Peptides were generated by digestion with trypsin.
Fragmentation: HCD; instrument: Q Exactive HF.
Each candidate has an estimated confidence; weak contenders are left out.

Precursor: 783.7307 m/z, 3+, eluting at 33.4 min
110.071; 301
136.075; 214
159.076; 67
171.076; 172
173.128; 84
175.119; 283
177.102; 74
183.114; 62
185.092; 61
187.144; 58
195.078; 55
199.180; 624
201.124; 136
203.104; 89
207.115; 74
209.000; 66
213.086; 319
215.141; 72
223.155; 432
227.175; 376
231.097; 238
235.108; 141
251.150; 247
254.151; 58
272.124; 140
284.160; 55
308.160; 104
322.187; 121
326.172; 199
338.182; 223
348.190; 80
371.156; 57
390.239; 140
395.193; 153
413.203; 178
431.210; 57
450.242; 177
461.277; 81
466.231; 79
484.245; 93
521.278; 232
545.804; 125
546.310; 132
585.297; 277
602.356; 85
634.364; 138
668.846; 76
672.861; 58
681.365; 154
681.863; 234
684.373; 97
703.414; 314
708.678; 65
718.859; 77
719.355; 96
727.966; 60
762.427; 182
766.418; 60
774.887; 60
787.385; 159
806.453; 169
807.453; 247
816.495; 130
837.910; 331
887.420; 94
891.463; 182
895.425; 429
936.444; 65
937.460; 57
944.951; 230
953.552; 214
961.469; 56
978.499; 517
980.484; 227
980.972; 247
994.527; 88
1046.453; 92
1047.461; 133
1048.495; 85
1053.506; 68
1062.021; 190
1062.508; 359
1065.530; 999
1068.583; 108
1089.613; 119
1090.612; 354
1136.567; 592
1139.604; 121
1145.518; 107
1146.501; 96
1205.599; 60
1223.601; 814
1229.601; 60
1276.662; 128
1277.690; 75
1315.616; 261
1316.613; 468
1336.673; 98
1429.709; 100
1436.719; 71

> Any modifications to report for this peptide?
Yes, report deamidation on N6 and carbamidomethylation on C9.

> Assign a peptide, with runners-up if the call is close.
{"LLYAVN[+0.9840]THC[+57.0215]HADHITGSGLLR": 0.99}

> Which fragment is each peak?
y1 175.12, y6 602.36, y7 703.41, y8 816.50, y9 953.55, y10 1068.58, y11 1139.60, y12 1276.66, y13 1436.72, y13^2 718.86, y14^2 787.39, y15^2 837.91, y16^2 895.43, y17^2 944.95, y18^2 980.48, y19^2 1062.02, b2 227.18, b3 390.24, b4 461.28, y17-NH3^2 936.44, y19-NH3^2 1053.51, a2 199.18, internal LYA 348.19, imm H 110.07, imm Y 136.08, y13^2 iso1 719.36

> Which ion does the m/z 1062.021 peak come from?
Peak m/z 1062.021 -> y19^2: the last 19 residues (YAVNTHCHADHITGSGLLR), charge 2+.

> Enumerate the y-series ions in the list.
y1, y6, y7, y8, y9, y10, y11, y12, y13, y14, y15, y16, y17, y18 and y19.

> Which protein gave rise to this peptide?
Persulfide dioxygenase ETHE1, mitochondrial (ETHE1, Q3T094), residues 72 to 92.

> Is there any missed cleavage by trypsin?
No site was missed.